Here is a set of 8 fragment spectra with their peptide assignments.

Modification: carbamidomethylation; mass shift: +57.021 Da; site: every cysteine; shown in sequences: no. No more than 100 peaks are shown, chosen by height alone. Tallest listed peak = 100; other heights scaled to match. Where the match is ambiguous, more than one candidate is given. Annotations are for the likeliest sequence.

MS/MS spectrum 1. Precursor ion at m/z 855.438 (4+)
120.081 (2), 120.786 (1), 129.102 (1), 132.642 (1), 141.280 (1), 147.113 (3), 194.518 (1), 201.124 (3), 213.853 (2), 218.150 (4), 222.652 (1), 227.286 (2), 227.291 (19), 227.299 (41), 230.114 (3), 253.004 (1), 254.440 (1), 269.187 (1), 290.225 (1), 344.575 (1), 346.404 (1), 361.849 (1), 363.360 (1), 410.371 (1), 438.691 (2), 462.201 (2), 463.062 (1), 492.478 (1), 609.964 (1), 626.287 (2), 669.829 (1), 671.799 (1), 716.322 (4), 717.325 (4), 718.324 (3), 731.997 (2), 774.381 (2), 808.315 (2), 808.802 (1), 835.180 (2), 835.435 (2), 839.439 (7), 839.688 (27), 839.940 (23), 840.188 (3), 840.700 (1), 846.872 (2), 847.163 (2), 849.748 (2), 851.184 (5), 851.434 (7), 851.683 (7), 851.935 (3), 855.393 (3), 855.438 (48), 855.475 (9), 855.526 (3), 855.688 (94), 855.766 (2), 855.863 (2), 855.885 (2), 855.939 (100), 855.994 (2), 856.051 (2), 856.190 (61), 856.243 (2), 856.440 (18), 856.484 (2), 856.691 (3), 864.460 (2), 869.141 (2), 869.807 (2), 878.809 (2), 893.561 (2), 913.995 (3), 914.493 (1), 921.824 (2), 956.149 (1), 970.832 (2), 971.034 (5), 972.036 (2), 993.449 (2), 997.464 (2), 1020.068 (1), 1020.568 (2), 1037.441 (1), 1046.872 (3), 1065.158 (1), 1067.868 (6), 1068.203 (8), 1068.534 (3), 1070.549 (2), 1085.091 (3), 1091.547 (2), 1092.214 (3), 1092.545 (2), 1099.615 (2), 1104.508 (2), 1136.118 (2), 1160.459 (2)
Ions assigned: 147.113: y1 +K | 218.150: y2 +A | 462.201: y7²⁺ | 1037.441: y8 +N | 626.287: y10²⁺ +TL | 1099.615: b9 | 864.460: b14²⁺ | 913.995: b15²⁺ +V | 1020.068: b17²⁺ +LV | 1067.868: b26³⁺ | 1091.547: b27³⁺ +A | 129.102: y1-H2O | 201.124: y2-NH3 | 839.439: precursor-CH4SO⁴⁺ | 851.184: precursor-NH3⁴⁺ | 855.438: precursor⁴⁺ | 839.688: precursor-CH4SO⁴⁺+i | 839.940: precursor-CH4SO⁴⁺+2i | 840.188: precursor-CH4SO⁴⁺+3i | 851.434: precursor-NH3⁴⁺+i | 851.683: precursor-NH3⁴⁺+2i | 851.935: precursor-NH3⁴⁺+3i | 855.688: precursor⁴⁺+i | 914.493: b15²⁺+i | 1020.568: b17²⁺+i | 1068.203: b26³⁺+i | 1068.534: b26³⁺+2i
Candidate sequences: {"LERPVIYIDQTRENVLVETLNHEM[Oxidation]YEAK": "90%"}
Modified residues: oxidation on M24
Intensity explained: 42%
From protein: Amine oxidase [flavin-containing] B (MAOB, P27338)
Protein positions: 231-258
Order not shown by the fragments: L1-D9, Q10-N14, L16-V17, T19-L20, H22-E26

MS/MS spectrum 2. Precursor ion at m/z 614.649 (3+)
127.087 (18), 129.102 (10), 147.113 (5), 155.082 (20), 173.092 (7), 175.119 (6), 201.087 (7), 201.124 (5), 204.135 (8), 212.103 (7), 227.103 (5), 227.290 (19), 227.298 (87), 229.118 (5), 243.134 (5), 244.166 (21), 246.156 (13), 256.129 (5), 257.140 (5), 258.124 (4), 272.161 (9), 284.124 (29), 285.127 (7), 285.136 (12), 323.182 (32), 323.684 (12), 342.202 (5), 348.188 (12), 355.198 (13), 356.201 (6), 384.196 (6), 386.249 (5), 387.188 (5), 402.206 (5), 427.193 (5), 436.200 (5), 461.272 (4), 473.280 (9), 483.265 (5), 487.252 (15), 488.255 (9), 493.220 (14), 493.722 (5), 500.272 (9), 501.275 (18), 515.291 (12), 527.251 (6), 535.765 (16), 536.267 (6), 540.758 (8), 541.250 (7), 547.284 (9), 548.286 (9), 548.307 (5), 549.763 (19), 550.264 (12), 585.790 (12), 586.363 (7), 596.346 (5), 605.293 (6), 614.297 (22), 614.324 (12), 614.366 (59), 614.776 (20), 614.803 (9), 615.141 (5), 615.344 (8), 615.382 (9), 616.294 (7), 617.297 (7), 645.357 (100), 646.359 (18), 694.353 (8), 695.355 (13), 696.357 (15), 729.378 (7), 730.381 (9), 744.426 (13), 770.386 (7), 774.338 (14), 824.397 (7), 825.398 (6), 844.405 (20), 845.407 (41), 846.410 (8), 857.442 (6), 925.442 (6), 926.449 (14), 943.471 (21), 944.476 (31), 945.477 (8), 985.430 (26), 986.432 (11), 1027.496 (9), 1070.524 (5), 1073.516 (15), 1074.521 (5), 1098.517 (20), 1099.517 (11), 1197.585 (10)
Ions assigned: 147.113: y1 +K | 348.188: y3 +SN | 461.272: y4 +I | 548.307: y5 +S | 645.357: y6 +P | 323.182: y6²⁺ | 744.426: y7 +V | 857.442: y16²⁺ | 774.338: b8 | 436.200: b9²⁺ +P | 985.430: b10 +N | 493.220: b10²⁺ | 1098.517: b11 +L | 549.763: b11²⁺ | 1197.585: b12 +V | 129.102: y1-H2O | 427.193: b9-H2O²⁺ | 540.758: b11-H2O²⁺ | 541.250: b11-NH3²⁺ | 1070.524: a11 | 323.684: y6²⁺+i | 493.722: b10²⁺+i | 550.264: b11²⁺+i | 646.359: y6+i | 986.432: b10+i | 1099.517: b11+i
Candidate sequences: {"GASGTREDPNLVPSISNK": "99%"}
Modified residues: none
Intensity explained: 30%
From protein: Cytochrome c oxidase subunit 5B, mitochondrial (COX5B, P10606)
Protein positions: 69-86
Order not shown by the fragments: G1-A2, S3-D8, S16-N17
Looks chimeric with: GPEVDIEGPEGK (2+), giving 155.082: b2 | 204.135: y2 | 284.124: b3 | 487.252: y5 | 616.294: y6 | 729.378: y7 | 844.405: y8 | 943.471: y9

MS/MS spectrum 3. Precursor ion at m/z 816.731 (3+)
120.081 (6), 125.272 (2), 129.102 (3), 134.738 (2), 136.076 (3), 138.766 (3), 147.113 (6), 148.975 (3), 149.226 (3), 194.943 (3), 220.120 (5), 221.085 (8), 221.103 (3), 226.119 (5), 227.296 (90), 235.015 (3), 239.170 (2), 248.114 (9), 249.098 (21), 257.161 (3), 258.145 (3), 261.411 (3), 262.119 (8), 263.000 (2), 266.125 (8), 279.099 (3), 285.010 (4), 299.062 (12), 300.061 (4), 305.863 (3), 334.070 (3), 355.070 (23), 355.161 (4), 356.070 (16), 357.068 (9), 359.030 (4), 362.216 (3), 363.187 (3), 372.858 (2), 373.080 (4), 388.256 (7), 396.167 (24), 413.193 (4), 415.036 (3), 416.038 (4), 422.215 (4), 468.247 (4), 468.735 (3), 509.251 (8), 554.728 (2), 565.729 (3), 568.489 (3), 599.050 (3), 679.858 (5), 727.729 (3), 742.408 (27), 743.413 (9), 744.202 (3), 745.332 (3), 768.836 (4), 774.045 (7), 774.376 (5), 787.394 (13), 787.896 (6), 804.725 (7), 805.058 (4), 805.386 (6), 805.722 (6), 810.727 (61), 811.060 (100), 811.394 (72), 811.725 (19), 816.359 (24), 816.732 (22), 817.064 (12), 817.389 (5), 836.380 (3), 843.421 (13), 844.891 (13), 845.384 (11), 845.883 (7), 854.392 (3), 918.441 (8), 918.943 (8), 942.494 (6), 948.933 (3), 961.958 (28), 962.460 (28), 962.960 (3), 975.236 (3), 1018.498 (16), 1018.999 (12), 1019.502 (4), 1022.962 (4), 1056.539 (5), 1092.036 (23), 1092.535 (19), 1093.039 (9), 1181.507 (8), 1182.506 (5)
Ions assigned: 147.113: y1 +K | 388.256: y3 +LQ | 742.408: y6 +PQE | 787.394: y14²⁺ | 918.441: y16²⁺ +FD | 961.958: y17²⁺ +S | 1018.498: y18²⁺ +I | 1092.036: y19²⁺ +F | 774.045: y20³⁺ +H | 266.125: b2 +QH | 413.193: b3 +F | 129.102: y1-H2O | 257.161: y2-H2O | 258.145: y2-NH3 | 248.114: b2-H2O | 249.098: b2-NH3 | 396.167: b3-NH3 | 509.251: b4-NH3 | 844.891: b15-H2O²⁺ | 810.727: precursor-H2O³⁺ | 811.060: precursor-NH3³⁺ | 816.732: precursor³⁺ | 226.119: internal-PQ | 355.161: internal-PQE | 468.247: internal-PQEL | 120.081: imm. F | 743.413: y6+i | 774.376: y20³⁺+i | 787.896: y14²⁺+i | 811.394: precursor-NH3³⁺+i | 811.725: precursor-NH3³⁺+2i | 817.064: precursor³⁺+i | 918.943: y16²⁺+i | 962.460: y17²⁺+i | 962.960: y17²⁺+2i | 1018.999: y18²⁺+i | 1019.502: y18²⁺+2i | 1092.535: y19²⁺+i | 1093.039: y19²⁺+2i
Candidate sequences: {"QHFISFDTDRSGTVDPQELQK": "90%"}
Modified residues: none
Intensity explained: 62%
From protein: Sorcin (SRI, P30626)
Protein positions: 107-127
Order not shown by the fragments: F6-D7, T8-D15, P16-E18, L19-Q20

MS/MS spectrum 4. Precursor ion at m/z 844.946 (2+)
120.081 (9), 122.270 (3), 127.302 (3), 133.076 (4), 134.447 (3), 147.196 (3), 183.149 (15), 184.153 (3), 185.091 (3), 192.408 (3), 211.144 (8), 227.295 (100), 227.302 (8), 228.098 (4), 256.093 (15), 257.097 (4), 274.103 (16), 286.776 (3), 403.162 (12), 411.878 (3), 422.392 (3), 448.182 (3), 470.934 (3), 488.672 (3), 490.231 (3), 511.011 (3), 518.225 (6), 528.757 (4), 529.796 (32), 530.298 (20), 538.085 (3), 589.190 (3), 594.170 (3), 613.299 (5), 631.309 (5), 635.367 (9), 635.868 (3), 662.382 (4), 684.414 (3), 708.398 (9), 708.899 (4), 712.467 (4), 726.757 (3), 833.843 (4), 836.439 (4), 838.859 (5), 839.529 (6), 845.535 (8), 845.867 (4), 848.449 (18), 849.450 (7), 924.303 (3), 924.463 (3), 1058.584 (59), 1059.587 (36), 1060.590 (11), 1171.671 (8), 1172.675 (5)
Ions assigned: 662.382: y6 | 848.449: y8 +GE | 1058.584: y10 +PI | 529.796: y10²⁺ | 1171.671: y11 +L | 708.398: y13²⁺ +FP | 274.103: b3 +DGT | 518.225: b5 +FP | 631.309: b6 +L | 256.093: b3-H2O | 403.162: b4-H2O | 613.299: b6-H2O | 490.231: a5 | 836.439: precursor-NH3²⁺ | 183.149: internal-PL-CO | 211.144: internal-PL | 120.081: imm. F | 184.153: internal-PL-CO+i | 257.097: b3-H2O+i | 530.298: y10²⁺+i | 708.899: y13²⁺+i | 849.450: y8+i | 1059.587: y10+i | 1060.590: y10+2i | 1172.675: y11+i
Candidate sequences: {"DGTFPLPIGESVTVTR": "90%"}
Modified residues: none
Intensity explained: 59%
From protein: Intercellular adhesion molecule 1 (ICAM1, P05362)
Protein positions: 434-449
Order not shown by the fragments: D1-T3, F4-P5, P7-I8, G9-E10, S11-R16

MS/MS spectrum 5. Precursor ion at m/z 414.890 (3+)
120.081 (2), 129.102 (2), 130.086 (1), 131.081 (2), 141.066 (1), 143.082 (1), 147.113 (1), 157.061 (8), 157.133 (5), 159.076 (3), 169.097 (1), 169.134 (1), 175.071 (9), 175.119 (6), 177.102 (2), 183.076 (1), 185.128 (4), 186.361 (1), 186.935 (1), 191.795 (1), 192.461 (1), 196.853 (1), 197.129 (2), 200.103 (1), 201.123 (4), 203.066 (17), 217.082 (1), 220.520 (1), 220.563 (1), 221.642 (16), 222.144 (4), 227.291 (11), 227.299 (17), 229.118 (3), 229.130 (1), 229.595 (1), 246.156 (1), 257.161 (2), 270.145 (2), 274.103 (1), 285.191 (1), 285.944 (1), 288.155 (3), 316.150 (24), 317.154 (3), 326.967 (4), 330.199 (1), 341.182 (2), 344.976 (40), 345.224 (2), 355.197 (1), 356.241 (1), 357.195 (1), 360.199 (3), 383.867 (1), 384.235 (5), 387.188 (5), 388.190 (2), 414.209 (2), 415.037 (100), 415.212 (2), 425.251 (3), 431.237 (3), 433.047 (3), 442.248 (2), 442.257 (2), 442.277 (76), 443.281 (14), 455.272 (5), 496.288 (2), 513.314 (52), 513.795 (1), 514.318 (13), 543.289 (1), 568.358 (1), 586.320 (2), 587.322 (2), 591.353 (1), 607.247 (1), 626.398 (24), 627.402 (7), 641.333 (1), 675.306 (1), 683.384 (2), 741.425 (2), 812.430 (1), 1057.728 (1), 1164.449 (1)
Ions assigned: 175.119: y1 +R | 360.199: y3 +GQ | 431.237: y4 +A | 675.306: y6 +DE | 384.235: b3 +RNL | 455.272: b4 +A | 568.358: b5 +L | 683.384: b6 +D | 812.430: b7 +E | 356.241: a3
Candidate sequences: {"RNLALDEAGQR": "90%"}
Modified residues: none
Intensity explained: 5%
From protein: Plasma membrane ascorbate-dependent reductase CYBRD1 (CYBRD1, Q53TN4)
Protein positions: 273-283
Order not shown by the fragments: R1-L3, G9-Q10

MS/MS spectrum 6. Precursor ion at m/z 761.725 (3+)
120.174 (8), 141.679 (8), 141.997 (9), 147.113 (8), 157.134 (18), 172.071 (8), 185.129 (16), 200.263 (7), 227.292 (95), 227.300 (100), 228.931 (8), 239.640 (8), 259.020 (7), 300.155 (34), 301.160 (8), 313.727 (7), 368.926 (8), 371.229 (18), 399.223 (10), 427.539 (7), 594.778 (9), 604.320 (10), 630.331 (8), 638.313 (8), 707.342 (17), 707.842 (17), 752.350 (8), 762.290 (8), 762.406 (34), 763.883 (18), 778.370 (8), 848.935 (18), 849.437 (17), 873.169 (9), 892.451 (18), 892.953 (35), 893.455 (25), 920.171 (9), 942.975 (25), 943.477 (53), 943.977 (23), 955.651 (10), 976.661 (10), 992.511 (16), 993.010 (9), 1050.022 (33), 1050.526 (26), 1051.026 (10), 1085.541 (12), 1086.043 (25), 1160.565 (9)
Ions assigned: 147.113: y1 +K | 707.342: y13²⁺ | 763.883: y14²⁺ +I | 848.935: y16²⁺ +GL | 892.451: y17²⁺ +S | 942.975: y18²⁺ +T | 992.511: y19²⁺ +V | 1050.022: y20²⁺ +D | 1085.541: y21²⁺ +A | 185.129: b2 +IA | 300.155: b3 +D | 399.223: b4 +V | 892.953: b18-H2O²⁺ | 157.134: a2 | 371.229: a4 | 301.160: b3+i | 707.842: y13²⁺+i | 849.437: y16²⁺+i | 893.455: b18-H2O²⁺+i | 943.477: y18²⁺+i | 943.977: y18²⁺+2i | 993.010: y19²⁺+i | 1050.526: y20²⁺+i | 1051.026: y20²⁺+2i | 1086.043: y21²⁺+i
Candidate sequences: {"IADVTSGLIGGEDGRVYVYNGK": "90%"}
Modified residues: none
Intensity explained: 55%
From protein: Phosphatidylinositol-glycan-specific phospholipase D (GPLD1, P80108)
Protein positions: 743-764
Order not shown by the fragments: G7-L8, G10-G21

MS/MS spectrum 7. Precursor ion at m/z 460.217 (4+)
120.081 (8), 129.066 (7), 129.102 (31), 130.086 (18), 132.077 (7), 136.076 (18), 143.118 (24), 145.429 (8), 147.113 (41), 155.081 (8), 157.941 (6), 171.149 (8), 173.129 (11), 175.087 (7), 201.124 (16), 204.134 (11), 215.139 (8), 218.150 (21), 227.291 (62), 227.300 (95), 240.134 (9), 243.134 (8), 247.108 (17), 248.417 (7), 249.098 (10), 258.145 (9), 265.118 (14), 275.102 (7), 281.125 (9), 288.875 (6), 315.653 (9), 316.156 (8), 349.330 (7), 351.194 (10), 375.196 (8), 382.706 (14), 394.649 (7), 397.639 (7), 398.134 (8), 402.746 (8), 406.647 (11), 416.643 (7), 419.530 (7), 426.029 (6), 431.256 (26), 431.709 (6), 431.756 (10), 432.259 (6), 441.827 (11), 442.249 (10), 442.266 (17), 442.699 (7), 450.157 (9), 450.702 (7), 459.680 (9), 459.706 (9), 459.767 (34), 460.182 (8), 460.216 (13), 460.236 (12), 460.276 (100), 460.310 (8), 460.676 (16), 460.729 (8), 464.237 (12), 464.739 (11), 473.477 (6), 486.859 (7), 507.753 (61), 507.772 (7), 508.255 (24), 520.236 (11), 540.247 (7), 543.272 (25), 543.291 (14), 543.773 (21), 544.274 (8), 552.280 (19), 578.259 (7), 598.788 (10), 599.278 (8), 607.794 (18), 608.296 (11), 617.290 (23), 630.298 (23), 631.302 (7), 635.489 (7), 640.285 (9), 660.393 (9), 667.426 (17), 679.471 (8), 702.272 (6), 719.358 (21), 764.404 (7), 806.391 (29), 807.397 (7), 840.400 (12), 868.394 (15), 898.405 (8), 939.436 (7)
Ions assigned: 147.113: y1 +K | 218.150: y2 +A | 764.404: y7 | 382.706: y7²⁺ | 464.237: y8²⁺ +Y | 507.753: y9²⁺ +S | 543.272: y10²⁺ +A | 607.794: y11²⁺ +E | 129.102: y1-H2O | 130.086: y1-NH3 | 201.124: y2-NH3 | 598.788: y11-H2O²⁺ | 599.278: y11-NH3²⁺ | 249.098: b2-NH3 | 175.087: b3-H2O²⁺ | 460.216: precursor⁴⁺ | 120.081: imm. F | 136.076: imm. Y | 464.739: y8²⁺+i | 508.255: y9²⁺+i | 543.773: y10²⁺+i | 544.274: y10²⁺+2i | 608.296: y11²⁺+i
Candidate sequences: {"QHTEQEASYGRDAFAK": "90%"}
Modified residues: none
Intensity explained: 28%
From protein: Unconventional myosin-Id (MYO1D, O94832)
Protein positions: 330-345
Order not shown by the fragments: Q1-Q5, G10-F14

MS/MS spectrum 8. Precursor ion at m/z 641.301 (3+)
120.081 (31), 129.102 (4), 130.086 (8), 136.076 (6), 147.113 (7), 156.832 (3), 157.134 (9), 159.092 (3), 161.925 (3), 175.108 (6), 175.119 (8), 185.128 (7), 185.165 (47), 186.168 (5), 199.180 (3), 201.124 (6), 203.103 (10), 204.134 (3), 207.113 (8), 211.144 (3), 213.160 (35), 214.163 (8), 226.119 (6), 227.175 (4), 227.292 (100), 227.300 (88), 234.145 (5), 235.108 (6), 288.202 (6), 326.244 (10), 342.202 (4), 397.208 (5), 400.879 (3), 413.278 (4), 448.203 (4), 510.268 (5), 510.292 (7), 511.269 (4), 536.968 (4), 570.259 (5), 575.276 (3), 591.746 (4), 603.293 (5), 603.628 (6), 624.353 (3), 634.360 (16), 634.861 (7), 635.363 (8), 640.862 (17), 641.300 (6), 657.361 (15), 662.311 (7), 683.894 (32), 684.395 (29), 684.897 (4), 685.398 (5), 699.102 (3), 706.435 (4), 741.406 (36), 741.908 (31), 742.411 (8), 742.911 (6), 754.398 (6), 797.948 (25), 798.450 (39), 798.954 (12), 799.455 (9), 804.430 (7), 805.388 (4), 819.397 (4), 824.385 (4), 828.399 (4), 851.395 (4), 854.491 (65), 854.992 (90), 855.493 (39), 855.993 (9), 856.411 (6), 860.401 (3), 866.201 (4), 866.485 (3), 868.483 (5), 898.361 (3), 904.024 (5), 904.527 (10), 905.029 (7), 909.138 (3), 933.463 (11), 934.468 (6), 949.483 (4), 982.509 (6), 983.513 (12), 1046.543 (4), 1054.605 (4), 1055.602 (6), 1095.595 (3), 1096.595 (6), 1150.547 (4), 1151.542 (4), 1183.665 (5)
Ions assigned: 147.113: y1 +K | 234.145: y2 +S | 510.292: y4 +LY | 657.361: y5 +F | 804.430: y6 +F | 1150.547: y10 | 860.401: y15²⁺ | 203.103: b2 +TT | 397.208: b4 +PP | 129.102: y1-H2O | 130.086: y1-NH3 | 828.399: y15-CH4SO²⁺ | 851.395: y15-H2O²⁺ | 175.108: a2 | 641.300: precursor³⁺ | 120.081: imm. F | 136.076: imm. Y | 1151.542: y10+i
Candidate sequences: {"TTPPM[Oxidation]LDSDGSFFLYSK": "90%"}
Modified residues: oxidation on M5
Intensity explained: 12%
Order not shown by the fragments: M5-D7, S8-S11, L14-Y15

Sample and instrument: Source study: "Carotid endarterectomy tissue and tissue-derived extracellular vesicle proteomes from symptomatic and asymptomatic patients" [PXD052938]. The sample was prepared from Homo sapiens. The enzyme used for digestion was trypsin. MS2 spectra: HCD, acquired on Orbitrap Exploris 480.